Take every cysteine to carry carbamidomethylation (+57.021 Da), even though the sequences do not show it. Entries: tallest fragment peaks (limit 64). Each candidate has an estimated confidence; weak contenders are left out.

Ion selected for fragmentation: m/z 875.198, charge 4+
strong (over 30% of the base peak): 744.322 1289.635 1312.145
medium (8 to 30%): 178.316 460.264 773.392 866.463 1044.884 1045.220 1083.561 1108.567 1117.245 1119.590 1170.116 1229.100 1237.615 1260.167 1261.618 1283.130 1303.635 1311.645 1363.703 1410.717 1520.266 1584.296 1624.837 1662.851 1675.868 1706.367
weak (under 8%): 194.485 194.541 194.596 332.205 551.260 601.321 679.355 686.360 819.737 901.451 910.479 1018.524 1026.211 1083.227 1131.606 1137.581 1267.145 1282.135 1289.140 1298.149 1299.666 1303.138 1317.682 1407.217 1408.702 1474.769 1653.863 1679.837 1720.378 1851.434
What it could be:
#1 ASRQEPSQGTTTFAVTSILRVAAEDWKKGDTF: 99%
Modifications: none; Calculated mass: 3496.7587 Da; Share of listed intensity explained: 40%; Backbone bonds with an ion: 18 of 31; Neutral mass: 3496.763 Da; Stretches of unproven order: E5-P6, G9-T11, F13-T16, S17-E24
Annotation: 551.260 [z5] | 679.355 [z6] | 910.479 [z16++] | 1119.590 [z20++] | 1170.116 [z21++] | 1299.666 [z24++] | 1363.703 [z25++] | 1407.217 [z26++] | 1520.266 [z28++] | 1584.296 [z29++] | 1108.567 [z30+++] | 1137.581 [z31+++] | 332.205 [c3] | 460.264 [c4] | 686.360 [c6] | 773.392 [c7] | 901.451 [c8] | 1261.618 [c12] | 1679.837 [c16] | 1260.167 [c24++] | 1317.682 [c25++] | 1410.717 [c26++] | 1474.769 [c27++] | 1026.211 [c28+++] | 1045.220 [c29+++] | 1624.837 [c30++] | 1083.561 [c30+++] | 1117.245 [c31+++] | 866.463 [y15-NH3++]

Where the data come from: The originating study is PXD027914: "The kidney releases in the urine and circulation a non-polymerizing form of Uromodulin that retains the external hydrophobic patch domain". The sample under study is from Homo sapiens. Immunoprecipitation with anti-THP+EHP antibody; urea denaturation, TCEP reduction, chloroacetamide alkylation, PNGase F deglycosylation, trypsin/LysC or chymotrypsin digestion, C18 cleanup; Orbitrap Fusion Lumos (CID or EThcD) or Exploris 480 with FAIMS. Conditions of this sample: method: Orbitrap Fusion Lumos, chymotrypsin digest, EThcD. Digestion: chymotrypsin. The experiment used EThcD for fragmentation.